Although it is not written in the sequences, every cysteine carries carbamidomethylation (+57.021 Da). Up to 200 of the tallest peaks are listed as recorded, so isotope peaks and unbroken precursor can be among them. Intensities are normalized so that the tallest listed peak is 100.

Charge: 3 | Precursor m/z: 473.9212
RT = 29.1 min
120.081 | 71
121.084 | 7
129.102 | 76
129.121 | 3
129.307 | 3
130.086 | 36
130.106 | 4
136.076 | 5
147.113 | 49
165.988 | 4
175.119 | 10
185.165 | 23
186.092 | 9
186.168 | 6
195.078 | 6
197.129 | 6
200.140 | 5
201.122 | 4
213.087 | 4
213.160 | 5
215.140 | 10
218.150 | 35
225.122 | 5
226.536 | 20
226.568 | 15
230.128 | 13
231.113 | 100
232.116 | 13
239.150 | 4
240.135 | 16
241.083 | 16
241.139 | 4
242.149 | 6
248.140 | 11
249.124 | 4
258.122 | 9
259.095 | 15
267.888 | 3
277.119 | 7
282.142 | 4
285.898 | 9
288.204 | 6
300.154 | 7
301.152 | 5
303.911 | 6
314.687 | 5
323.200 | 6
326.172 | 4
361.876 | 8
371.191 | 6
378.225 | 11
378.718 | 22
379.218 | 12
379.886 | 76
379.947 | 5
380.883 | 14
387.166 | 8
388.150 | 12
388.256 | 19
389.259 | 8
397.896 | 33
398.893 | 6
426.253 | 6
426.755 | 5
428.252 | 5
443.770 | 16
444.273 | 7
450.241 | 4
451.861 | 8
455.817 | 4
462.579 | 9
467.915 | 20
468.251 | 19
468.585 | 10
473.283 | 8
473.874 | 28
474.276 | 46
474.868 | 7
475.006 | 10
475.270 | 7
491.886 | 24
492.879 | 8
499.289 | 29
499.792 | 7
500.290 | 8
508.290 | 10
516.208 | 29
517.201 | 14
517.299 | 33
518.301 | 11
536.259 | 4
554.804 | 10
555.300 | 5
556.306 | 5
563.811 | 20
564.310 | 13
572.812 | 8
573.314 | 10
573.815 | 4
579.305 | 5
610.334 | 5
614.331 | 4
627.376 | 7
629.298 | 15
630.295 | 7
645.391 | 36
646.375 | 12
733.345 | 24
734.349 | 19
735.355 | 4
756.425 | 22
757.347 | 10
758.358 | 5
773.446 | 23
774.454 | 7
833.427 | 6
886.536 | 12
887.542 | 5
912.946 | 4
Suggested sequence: QFEEIQKEGLAK [99%]
Mods: none | Calculated mass: 1418.7405 Da | Mass error: +0.9 ppm | Bonds covered: 9 of 11 | Precursor neutral mass: 1418.742 Da | Order taken from the database: Q1-F2, G9-L10
Peak annotations:
mz,ion
120.081,imm(F)
121.084,imm(F) isotope
129.102,y1-H2O
130.086,y1-NH3
147.113,y1
200.140,y2-H2O
201.122,y2-NH3
218.150,y2
242.149,int IQ
248.140,a2
249.124,int FE-CO
258.122,b2-H2O
277.119,int FE
300.154,int EGL
314.687,y6-NH3^2
323.200,y6^2
371.191,int EIQ
378.225,y7-H2O^2
378.718,y7-NH3^2
379.218,y7-NH3^2 isotope
387.166,b3-H2O
388.150,b3-NH3
388.256,y4
389.259,y4 isotope
428.252,int KEGL
443.770,y8^2
444.273,y8^2 isotope
467.915,parent-H2O^3
468.251,parent-H2O^3 isotope
468.585,parent-H2O^3 2nd isotope
499.289,y5-H2O
500.290,y5-H2O isotope
508.290,y9^2
516.208,b4-H2O
517.299,y5
518.301,y5 isotope
536.259,b9-H2O^2
563.811,y10-H2O^2
564.310,y10-H2O^2 isotope
572.812,y10^2
573.314,y10^2 isotope
573.815,y10^2 2nd isotope
627.376,y6-H2O
629.298,b5-H2O
645.391,y6
756.425,y7-NH3
757.347,b6-H2O
773.446,y7
774.454,y7 isotope
886.536,y8
887.542,y8 isotope

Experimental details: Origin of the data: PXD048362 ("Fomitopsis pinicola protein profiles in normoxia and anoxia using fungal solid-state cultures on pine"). Species: Fomitopsis pinicola. The protease used was trypsin. Recorded on Orbitrap Exploris 480.